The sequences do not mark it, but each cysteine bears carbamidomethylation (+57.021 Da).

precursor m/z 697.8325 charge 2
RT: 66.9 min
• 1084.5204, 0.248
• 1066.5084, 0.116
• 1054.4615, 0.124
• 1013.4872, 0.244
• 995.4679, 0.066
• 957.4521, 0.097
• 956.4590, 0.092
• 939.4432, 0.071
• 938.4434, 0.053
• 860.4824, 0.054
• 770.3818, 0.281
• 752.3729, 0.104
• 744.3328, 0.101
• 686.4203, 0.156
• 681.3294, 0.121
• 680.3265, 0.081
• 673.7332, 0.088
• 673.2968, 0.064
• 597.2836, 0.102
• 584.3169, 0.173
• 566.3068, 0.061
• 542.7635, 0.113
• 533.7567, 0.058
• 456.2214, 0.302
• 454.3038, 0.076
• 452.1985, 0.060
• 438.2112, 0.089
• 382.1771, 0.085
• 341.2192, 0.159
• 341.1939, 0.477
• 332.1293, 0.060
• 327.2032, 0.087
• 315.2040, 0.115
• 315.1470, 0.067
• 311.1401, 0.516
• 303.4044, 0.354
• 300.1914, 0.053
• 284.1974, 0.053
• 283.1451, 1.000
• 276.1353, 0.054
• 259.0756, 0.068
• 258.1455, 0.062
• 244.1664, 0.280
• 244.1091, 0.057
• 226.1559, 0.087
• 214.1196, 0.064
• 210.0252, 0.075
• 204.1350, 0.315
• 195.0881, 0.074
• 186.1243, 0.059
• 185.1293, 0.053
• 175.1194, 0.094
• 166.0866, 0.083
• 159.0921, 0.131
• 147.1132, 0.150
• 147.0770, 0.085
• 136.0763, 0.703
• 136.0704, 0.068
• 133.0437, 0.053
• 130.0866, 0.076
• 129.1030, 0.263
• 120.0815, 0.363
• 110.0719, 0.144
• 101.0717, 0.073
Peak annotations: 147.1132 is y1 | 204.1350 is y2 | 341.1939 is y3 | 456.2214 is y4 | 584.3169 is y5 | 770.3818 is y7 | 956.4590 is y8 | 1013.4872 is y9 | 1084.5204 is y10 | 542.7635 is y10++ | 311.1401 is b2 | 382.1771 is b3 | 939.4432 is b8 | 1054.4615 is b9 | 129.1030 is y1-H2O | 130.0866 is y1-NH3 | 186.1243 is y2-H2O | 438.2112 is y4-H2O | 681.3294 is y6-H2O | 752.3729 is y7-H2O | 938.4434 is y8-H2O | 995.4679 is y9-H2O | 1066.5084 is y10-H2O | 533.7567 is y10-H2O++ | 283.1451 is a2 | 195.0881 is internal HG | 244.1091 is internal GW | 276.1353 is internal FAG | 315.1470 is internal AGW | 110.0719 is immonium H | 120.0815 is immonium F | 136.0763 is immonium Y | 159.0921 is immonium W
Proposed sequence: YFAGWADKN[Deamidated]HGK, probability 99%
Modified residues: deamidation on N9
Formula: C65H87N17O18
Calculated monoisotopic mass: 1393.6415 Da
Precursor error: +6.4 ppm
Backbone bonds with an ion: 9 of 11
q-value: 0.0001
Measured neutral mass: 1393.650 Da
Order not shown by the fragments: Y1-F2, A6-D7

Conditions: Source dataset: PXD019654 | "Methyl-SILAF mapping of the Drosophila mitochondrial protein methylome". Sample: Drosophila melanogaster. Proteolysis was carried out with trypsin. MS/MS fragmentation: HCD.